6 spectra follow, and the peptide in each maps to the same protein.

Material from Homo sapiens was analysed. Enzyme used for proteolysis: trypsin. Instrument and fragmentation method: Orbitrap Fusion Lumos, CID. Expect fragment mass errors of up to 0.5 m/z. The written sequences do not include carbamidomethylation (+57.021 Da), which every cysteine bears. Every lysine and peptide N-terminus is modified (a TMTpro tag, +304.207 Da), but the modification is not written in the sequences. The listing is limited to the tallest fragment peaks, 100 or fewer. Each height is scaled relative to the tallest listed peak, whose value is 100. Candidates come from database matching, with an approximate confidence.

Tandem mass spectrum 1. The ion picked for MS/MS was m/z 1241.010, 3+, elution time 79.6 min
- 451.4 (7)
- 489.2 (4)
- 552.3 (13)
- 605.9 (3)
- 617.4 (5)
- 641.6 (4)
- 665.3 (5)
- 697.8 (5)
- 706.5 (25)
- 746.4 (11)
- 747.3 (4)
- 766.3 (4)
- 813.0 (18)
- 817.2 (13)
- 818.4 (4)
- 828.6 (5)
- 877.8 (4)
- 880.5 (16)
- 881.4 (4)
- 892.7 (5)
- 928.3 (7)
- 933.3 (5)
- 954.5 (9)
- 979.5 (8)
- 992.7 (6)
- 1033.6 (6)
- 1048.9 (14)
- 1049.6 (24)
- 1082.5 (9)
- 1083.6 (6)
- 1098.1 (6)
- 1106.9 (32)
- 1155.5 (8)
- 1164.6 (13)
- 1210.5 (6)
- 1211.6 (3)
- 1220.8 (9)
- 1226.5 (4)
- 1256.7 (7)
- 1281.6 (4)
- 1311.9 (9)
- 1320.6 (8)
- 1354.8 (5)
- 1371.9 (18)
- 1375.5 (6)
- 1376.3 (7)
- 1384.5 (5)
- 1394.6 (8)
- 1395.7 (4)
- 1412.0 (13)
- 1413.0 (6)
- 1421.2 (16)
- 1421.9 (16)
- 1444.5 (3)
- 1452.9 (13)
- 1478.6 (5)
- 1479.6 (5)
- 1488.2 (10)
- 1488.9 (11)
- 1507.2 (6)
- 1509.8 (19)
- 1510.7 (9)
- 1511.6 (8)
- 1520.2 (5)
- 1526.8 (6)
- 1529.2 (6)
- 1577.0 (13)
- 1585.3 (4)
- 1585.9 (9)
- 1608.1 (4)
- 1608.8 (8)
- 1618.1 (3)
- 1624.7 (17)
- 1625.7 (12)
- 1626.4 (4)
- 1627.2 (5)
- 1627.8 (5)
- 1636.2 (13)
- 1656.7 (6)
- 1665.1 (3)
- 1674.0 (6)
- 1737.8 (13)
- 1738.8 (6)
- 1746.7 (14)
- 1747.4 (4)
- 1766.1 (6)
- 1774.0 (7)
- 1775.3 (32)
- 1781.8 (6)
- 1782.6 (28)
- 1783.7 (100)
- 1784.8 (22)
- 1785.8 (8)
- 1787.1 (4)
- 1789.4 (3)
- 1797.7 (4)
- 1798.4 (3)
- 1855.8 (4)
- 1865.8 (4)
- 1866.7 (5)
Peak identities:
552.3 y2
665.3 y3
880.5 y5
979.5 y6
706.5 y7++
1526.8 y8
828.6 y9++
1049.6 y13++
1106.9 y14++
1164.6 y15++
1220.8 y16++
1452.9 y20++
1488.2 y21++
489.2 b2
617.4 b3
746.4 b4
954.5 b6
1082.5 b7
1210.5 b8
605.9 b8++
1281.6 b9
697.8 b10++
1509.8 b11
1624.7 b12
813.0 b12++
1737.8 b13
1865.8 b14
1033.6 b16++
1155.5 b18++
1371.9 b19++
1421.2 b20++
1585.3 b23++
1636.2 b24++
1412.0 y7 or b20-H2O++
747.3 b4 13C
881.4 y5 13C
1083.6 b7 13C
1510.7 b11 13C
1625.7 b12 13C
1738.8 b13 13C
Best candidate: ALQEAHQQALDDLQAEEDKVNTLTK
Probability: 0.99

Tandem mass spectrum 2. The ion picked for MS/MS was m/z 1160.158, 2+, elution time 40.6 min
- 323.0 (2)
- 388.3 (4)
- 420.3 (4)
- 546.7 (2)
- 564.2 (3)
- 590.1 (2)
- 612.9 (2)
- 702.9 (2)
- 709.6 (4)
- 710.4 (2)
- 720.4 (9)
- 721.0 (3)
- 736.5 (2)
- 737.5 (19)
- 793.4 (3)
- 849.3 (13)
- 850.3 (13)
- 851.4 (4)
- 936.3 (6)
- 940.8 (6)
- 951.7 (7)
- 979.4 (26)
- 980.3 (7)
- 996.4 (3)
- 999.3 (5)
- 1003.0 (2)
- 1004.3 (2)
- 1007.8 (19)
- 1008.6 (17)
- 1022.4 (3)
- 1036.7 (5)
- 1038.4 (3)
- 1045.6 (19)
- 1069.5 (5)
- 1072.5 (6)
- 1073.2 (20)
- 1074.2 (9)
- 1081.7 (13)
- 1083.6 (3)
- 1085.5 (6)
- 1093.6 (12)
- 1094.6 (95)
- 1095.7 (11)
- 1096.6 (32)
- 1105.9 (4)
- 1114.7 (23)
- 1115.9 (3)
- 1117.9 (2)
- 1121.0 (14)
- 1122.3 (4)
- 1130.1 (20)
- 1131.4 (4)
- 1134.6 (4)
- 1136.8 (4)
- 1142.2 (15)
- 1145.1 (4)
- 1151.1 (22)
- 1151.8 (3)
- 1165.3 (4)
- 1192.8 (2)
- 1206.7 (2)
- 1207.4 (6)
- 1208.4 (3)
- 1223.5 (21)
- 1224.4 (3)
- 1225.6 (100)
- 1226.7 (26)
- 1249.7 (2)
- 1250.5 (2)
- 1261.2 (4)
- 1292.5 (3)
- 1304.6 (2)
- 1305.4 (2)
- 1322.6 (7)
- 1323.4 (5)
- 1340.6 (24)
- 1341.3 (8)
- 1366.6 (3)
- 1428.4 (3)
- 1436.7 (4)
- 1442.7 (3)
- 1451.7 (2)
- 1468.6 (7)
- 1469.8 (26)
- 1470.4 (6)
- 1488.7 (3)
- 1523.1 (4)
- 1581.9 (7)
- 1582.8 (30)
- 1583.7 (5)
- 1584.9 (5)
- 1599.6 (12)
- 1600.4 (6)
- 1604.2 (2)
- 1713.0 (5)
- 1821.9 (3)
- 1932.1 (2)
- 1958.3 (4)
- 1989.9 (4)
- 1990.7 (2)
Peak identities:
720.4 y3
849.3 y4
1096.6 y6
1225.6 y7
1340.6 y8
1469.8 y9
1582.8 y10
737.5 b1
850.3 b2
979.4 b3
1094.6 b4
1223.5 b5
1599.6 b8
1713.0 b9
1073.2 b10++
1322.6 y8-H2O
1451.7 y9-H2O
1366.6 b6-NH3
1581.9 b8-H2O
709.6 a1
951.7 a3
1442.7 a7
1151.1 p-H2O++
851.4 b2 13C
980.3 b3 13C
1095.7 b4 13C
1224.4 b5 13C
1226.7 y7 13C
1323.4 y8-H2O 13C
1583.7 y10 13C
1600.4 b8 13C
Best candidate: KLEDECSELKR
Probability: 0.99

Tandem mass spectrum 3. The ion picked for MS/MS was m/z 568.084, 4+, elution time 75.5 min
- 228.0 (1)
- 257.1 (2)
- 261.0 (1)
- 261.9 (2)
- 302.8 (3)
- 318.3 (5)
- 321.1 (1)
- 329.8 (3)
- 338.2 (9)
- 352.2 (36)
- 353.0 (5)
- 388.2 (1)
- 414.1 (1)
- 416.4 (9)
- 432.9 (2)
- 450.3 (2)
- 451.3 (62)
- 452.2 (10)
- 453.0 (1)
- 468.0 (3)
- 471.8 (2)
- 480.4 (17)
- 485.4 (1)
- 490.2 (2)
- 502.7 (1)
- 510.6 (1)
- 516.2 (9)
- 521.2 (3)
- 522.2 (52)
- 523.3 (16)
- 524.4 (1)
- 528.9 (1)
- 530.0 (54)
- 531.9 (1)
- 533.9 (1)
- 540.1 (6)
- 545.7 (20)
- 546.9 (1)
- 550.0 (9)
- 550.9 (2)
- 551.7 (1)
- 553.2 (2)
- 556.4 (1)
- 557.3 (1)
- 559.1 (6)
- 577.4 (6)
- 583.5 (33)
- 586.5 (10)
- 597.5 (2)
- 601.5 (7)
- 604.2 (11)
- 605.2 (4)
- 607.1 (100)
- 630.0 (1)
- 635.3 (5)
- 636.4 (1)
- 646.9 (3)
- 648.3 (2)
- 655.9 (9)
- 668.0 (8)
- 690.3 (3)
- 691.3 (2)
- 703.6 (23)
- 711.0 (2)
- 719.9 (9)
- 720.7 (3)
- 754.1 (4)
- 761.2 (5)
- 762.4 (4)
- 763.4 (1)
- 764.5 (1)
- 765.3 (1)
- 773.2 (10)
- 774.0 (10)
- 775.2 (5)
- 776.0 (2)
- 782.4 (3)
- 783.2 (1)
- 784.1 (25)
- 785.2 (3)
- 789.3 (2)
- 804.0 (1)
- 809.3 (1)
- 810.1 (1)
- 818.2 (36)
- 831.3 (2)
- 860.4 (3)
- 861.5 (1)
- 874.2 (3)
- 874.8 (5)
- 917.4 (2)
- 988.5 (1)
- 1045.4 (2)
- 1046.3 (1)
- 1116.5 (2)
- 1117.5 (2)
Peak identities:
451.3 y1
522.2 y2
635.3 y3
318.3 y3++
550.0 y8++
655.9 y10++
719.9 y11++
784.1 y12++
490.2 b2
604.2 b3
352.2 b4++
416.4 b5++
480.4 b6++
530.0 b7++
586.5 b8++
668.0 b9++
703.6 b10++
754.1 b11++
782.4 b12++
818.2 b13++
577.4 b8-H2O++
773.2 b12-H2O++
452.2 y1 13C
523.3 y2 13C
605.2 b3 13C
636.4 y3 13C
Best candidate: GQNVQQVIYATGALAK
Probability: 0.99

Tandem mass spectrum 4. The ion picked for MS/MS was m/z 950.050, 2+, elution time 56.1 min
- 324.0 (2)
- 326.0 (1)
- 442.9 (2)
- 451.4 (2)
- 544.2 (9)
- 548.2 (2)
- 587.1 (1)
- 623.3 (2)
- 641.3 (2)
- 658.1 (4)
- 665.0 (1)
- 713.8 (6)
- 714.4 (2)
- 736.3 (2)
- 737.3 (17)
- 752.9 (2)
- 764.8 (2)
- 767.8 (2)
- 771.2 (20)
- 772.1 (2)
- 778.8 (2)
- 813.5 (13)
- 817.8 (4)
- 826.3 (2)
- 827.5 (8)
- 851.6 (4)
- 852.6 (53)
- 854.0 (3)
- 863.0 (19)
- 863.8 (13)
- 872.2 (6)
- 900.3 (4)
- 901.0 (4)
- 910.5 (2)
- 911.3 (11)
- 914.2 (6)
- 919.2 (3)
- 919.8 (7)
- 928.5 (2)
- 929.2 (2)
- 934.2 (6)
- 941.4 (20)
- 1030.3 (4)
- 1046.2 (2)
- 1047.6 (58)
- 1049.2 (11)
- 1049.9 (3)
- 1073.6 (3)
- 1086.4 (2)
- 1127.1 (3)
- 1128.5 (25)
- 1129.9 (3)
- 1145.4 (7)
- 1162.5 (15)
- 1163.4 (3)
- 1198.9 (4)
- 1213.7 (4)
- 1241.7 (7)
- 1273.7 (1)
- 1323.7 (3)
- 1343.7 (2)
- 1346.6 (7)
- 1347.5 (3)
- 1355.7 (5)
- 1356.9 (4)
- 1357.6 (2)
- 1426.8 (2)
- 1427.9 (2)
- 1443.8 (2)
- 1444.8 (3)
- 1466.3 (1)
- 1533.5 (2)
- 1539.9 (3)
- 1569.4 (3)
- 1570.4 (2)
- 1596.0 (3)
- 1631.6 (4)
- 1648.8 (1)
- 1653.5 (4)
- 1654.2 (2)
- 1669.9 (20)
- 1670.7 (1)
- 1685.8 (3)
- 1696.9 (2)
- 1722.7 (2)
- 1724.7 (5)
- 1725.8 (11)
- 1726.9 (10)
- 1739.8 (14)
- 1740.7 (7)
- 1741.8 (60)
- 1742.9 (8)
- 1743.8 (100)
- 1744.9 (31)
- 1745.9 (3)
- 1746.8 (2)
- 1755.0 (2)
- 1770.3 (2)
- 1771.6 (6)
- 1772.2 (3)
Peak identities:
544.2 y5
658.1 y6
771.2 y7
900.3 y8
1047.6 y9
1162.5 y10
737.3 b1
852.6 b2
1128.5 b4
1241.7 b5
1355.7 b6
1539.9 b8
827.5 b9++
1724.7 b10
863.0 b10++
1145.4 y10-NH3
1213.7 a5
1696.9 a10
772.1 y7 13C
1163.4 y10 13C
Best candidate: KDFELNALNAR
Probability: 0.99

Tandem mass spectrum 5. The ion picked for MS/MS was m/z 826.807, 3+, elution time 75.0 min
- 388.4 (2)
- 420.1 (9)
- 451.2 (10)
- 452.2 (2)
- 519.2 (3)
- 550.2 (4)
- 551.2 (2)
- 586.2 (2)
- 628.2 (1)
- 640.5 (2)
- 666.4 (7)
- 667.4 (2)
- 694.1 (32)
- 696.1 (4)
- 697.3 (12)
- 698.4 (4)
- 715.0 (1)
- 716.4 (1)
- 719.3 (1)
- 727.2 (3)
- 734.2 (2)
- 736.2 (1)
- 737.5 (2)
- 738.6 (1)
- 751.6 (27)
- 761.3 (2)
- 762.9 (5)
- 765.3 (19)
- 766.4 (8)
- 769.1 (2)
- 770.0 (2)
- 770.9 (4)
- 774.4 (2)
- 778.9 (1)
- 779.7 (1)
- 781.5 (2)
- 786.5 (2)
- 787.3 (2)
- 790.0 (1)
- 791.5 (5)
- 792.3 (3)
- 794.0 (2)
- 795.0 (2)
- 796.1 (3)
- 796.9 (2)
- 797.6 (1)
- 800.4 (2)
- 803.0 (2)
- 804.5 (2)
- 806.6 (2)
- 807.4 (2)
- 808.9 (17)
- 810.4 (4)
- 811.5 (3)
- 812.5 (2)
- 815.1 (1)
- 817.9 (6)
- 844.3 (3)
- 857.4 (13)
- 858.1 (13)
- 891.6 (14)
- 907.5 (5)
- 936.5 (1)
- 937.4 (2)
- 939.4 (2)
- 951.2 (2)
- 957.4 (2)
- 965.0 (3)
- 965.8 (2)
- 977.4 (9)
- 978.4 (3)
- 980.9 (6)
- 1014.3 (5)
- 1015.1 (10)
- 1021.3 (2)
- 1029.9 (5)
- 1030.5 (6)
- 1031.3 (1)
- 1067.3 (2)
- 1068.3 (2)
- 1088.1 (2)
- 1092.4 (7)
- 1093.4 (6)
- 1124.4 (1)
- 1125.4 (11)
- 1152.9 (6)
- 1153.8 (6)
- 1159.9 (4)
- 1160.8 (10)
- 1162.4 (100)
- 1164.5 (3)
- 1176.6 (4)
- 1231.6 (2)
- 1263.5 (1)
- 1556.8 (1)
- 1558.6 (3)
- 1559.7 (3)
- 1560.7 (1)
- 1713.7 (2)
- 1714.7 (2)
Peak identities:
451.2 y1
550.2 y2
697.3 y3
694.1 y6++
751.6 y7++
808.9 y8++
1713.7 y9
857.4 y9++
420.1 b1
519.2 b2
666.4 b3
765.3 b4
977.4 b6
1092.4 b7
762.9 b8++
891.6 b10++
965.0 b11++
844.3 b5-H2O
817.9 b9-H2O++
452.2 y1 13C
551.2 y2 13C
667.4 b3 13C
698.4 y3 13C
766.4 b4 13C
978.4 b6 13C
1093.4 b7 13C
1714.7 y9 13C
Best candidate: DVFVPDDKQEFVK
Probability: 0.99

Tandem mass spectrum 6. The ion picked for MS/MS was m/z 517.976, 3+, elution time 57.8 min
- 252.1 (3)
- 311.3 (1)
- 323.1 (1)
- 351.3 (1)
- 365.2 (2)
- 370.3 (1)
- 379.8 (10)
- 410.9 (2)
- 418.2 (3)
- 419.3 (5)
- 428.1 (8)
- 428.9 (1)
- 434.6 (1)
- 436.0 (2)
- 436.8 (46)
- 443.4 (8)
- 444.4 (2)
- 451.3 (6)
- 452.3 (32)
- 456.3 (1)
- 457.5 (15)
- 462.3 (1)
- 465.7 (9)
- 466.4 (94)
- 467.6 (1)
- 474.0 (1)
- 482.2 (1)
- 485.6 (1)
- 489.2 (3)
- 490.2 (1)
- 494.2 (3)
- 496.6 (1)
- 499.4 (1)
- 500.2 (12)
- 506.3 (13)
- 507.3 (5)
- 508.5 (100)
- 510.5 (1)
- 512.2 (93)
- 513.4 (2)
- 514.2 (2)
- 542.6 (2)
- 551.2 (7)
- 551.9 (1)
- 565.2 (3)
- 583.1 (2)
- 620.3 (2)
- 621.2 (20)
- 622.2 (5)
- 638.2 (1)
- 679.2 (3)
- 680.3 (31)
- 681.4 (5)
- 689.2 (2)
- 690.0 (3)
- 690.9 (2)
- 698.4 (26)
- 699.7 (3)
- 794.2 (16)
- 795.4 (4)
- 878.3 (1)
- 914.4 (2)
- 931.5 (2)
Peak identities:
451.3 y1
508.5 y2
621.2 y3
379.8 y4++
436.8 y5++
494.2 y6++
418.2 b1
565.2 b2
680.3 b3
794.2 b4
931.5 b5
466.4 b5++
551.2 b7++
428.1 y5-NH3++ or y5-H2O++
457.5 b5-H2O++ or b5-NH3++
512.2 p-H2O+++
622.2 y3 13C
681.4 b3 13C
795.4 b4 13C
Best candidate: LFDNHLGK
Probability: 0.99

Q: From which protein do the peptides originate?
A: Myosin-7 (MYH7, P12883).